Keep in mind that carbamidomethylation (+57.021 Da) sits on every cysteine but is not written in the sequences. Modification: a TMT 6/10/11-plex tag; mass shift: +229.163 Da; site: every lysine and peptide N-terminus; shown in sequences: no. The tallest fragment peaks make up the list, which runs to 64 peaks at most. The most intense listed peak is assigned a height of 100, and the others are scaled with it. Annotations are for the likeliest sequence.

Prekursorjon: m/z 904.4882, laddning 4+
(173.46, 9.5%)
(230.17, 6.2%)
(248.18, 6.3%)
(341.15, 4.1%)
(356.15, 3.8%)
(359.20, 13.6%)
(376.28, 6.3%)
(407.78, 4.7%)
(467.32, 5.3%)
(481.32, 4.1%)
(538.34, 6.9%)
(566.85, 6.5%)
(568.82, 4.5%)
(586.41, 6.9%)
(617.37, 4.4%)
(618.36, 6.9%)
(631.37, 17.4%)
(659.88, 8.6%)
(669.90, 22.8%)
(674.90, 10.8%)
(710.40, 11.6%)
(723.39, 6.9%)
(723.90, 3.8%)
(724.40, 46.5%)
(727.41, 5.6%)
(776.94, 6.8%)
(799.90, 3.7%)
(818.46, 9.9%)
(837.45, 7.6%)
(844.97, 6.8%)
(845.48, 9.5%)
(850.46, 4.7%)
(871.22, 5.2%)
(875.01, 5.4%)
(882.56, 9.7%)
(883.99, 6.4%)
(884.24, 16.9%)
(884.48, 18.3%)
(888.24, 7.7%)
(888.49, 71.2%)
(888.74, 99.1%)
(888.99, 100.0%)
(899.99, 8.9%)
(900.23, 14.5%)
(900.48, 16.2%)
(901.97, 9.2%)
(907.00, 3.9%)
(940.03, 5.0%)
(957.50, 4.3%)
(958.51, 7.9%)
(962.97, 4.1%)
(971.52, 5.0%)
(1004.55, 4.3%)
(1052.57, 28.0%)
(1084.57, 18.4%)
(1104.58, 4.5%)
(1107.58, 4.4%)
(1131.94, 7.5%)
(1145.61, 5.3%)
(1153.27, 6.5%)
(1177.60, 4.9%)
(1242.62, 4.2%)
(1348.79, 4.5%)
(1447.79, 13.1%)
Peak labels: 230.17 tag ion, 356.15 internal-EPE, 376.28 y1, 407.78 b3²⁺, 481.32 b4²⁺, 538.34 b5²⁺, 566.85 b6²⁺, 586.41 y3, 631.37 b7²⁺, 659.88 b8²⁺, 669.90 y9²⁺, 723.39 y16³⁺, 724.40 b9²⁺, 727.41 y10²⁺, 776.94 y11²⁺, 818.46 y12-CH4SO²⁺, 837.45 b11²⁺, 850.46 y12²⁺, 875.01 y13-CH4SO²⁺, 882.56 y6, 888.49 precursor-CH4SO⁴⁺, 888.74 precursor-CH4SO⁴⁺ M+1, 888.99 precursor-CH4SO⁴⁺ M+2, 899.99 precursor-H2O⁴⁺, 900.23 precursor-NH3⁴⁺, 900.48 precursor-NH3⁴⁺ M+1, 901.97 b12²⁺, 907.00 y13²⁺, 958.51 b13²⁺, 971.52 y14²⁺, 1052.57 y16-CH4SO²⁺, 1084.57 y16²⁺, 1145.61 y18-CH4SO²⁺, 1177.60 y18²⁺, 1447.79 b9
Putative peptide: KLNFNGEGEPEELM(+15.99)VDNWRPAQPLK
Reliability: confident, 99%
Other possibilities: nothing close
Modifications: oxidation on M14 | Error: +1.8 ppm | Share of listed intensity explained: 75% | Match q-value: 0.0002 | From protein: Carbonic anhydrase 2 (CA2, P00918) | Protein's organism: Homo sapiens | Precursor neutral mass: 3613.924 Da | Stretches of unproven order: K1-N3, P10-E11, N17-R19, P20-Q22, P23-L24

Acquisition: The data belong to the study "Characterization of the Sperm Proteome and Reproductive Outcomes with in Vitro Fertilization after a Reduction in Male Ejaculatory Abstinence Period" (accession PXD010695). The sample material stems from Homo sapiens. The sample: material: sperm from semen; clinical group: normal. Cleaved with trypsin. The peptide ions were fragmented by HCD; the mass spectrometer was Orbitrap Fusion.